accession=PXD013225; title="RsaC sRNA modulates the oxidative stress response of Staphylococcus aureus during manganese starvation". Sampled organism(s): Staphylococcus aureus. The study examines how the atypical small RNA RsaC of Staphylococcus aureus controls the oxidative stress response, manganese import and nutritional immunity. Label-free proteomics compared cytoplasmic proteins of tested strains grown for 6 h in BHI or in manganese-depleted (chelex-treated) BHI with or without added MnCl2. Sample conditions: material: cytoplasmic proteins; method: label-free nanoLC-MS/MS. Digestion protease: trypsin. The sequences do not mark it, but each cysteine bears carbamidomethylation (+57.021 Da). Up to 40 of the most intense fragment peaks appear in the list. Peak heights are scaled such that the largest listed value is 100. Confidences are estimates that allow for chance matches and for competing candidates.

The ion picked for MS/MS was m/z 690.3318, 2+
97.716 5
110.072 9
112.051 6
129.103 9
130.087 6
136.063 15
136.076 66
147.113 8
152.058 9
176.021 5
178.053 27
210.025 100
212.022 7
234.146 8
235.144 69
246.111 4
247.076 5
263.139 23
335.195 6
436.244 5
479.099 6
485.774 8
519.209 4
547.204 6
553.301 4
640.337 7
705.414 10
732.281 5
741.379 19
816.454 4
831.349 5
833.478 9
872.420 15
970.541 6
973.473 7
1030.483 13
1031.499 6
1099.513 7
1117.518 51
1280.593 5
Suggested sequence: VYSGTMTSGSYVK 0.99
Modifications: none; Elemental formula: C60H94N14O21S; Monoisotopic mass: 1378.6439 Da; Precursor mass error: +3.8 ppm; Matched intensity: 54%; Bonds covered: 9 of 12
Ion assignments: 147.113 is y1+, 553.301 is y5+, 640.337 is y6+, 741.379 is y7+, 872.420 is y8+, 973.473 is y9+, 1030.483 is y10+, 1117.518 is y11+, 1280.593 is y12+, 263.139 is b2+, 129.103 is y1-H2O+, 130.087 is y1-NH3+, 1099.513 is y11-H2O+, 235.144 is a2+, 246.111 is internal SGT, 136.076 is Y immonium